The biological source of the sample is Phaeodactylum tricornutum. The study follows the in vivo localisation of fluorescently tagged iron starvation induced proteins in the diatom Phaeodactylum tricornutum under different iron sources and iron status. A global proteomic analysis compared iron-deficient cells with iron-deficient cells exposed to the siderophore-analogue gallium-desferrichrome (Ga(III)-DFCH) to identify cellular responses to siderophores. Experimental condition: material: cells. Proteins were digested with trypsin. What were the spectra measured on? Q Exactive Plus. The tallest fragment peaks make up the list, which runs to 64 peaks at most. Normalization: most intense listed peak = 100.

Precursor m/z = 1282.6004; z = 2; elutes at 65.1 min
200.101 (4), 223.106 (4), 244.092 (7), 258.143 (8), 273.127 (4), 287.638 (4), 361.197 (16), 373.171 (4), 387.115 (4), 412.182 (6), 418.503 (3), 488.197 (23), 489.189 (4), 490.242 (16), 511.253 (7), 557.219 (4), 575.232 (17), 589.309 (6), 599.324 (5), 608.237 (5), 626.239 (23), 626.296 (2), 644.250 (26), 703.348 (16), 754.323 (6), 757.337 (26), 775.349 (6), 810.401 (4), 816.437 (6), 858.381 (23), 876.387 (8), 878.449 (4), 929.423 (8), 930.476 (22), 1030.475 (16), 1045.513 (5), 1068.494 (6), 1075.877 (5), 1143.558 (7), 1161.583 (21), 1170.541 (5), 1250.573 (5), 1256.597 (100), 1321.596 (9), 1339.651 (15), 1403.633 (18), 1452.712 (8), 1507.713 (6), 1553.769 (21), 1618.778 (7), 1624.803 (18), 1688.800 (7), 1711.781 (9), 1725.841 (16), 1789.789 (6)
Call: [Carbamidomethyl]-LSDDSSLTATLM[Oxidation]PNDNLNVEWR
ID confidence: 70%
Could also be: another sequence or form (30%)
Assignments: b2 258.143 | y2 361.197 | b3 373.171 | b4 488.197 | y3 490.242 | b5-H2O 557.219 | b5 575.232 | y4 589.309 | b6-H2O 644.250 | y5 703.348 | b7-H2O 757.337 | b7 775.349 | y6 816.437 | b8-H2O 858.381 | b8 876.387 | b9-H2O 929.423 | y7 930.476 | b10-H2O 1030.475 | y8 1045.513 | b11-H2O 1143.558 | y10 1256.597 | y11 1403.633 | y12-CH4SO 1452.712 | y13-CH4SO 1553.769 | y14-CH4SO 1624.803 | y14 1688.800 | y15-CH4SO 1725.841